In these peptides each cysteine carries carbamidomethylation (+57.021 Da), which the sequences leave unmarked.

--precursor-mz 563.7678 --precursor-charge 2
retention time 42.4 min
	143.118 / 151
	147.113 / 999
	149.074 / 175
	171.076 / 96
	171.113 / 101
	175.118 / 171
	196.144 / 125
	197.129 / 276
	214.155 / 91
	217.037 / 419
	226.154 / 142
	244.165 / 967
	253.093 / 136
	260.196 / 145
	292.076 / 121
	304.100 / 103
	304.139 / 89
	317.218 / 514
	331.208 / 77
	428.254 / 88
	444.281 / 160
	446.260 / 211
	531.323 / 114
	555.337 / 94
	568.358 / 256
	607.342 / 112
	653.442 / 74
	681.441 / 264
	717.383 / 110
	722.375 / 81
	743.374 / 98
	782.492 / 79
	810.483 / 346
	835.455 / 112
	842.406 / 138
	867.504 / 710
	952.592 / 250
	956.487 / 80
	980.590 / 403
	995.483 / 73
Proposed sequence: MCLDYPVTK
Certainty: 0.99
Other possibilities: n/a
Calculated monoisotopic mass: 1125.5199 Da; Error: +1.1 ppm; Explained intensity: 19%; Bonds covered: 6 of 8; Protein match: PTTG1 interacting protein (PTTG1IP, Q2KI48); Measured neutral mass: 1125.521 Da
Fragment annotation: 147.113 y(1), 444.281 y(4), 607.342 y(5), 722.375 y(6), 835.455 y(7), 995.483 y(8), 292.076 b(2)

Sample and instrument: Organism(s): Bos taurus. The sample: material: anterior pituitary; time: 21 weeks of age. Digested with trypsin. Recorded with HCD fragmentation (instrument: Q Exactive HF).